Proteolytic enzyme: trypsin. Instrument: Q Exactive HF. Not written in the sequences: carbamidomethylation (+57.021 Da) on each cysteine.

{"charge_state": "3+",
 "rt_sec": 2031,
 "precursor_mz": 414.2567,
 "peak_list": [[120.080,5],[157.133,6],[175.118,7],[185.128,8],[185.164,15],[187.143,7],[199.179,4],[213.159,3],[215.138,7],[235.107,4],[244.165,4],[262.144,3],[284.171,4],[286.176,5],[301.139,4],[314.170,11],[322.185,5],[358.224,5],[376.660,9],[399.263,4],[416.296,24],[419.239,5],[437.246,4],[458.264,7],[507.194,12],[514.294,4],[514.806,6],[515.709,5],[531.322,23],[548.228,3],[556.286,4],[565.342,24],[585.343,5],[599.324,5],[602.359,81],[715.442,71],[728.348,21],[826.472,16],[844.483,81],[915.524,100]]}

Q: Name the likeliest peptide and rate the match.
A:
1) VILAEIADKIR, probability 0.99

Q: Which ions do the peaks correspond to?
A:
mz,ion
157.13,LA-CO internal
175.12,y1
185.13,LA internal
185.16,a2
213.16,b2
314.17,LAE internal
358.22,y6++
416.30,y3
458.26,y8++
514.29,y4-NH3
514.81,y9++
531.32,y4
602.36,y5
715.44,y6
826.47,y7-H2O
844.48,y7
915.52,y8

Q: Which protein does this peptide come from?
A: 2-hydroxyacyl-CoA lyase (PPAR00522_LOCUS4800, A0A7S0UUS4, Polytomella parva), residues 889 to 899.

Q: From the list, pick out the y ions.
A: y1, y3, y4, y5, y6, y7, y8 and y9.

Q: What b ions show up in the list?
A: b2.

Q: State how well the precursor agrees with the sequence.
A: Error -5.5 ppm vs. calculated m/z 414.2590.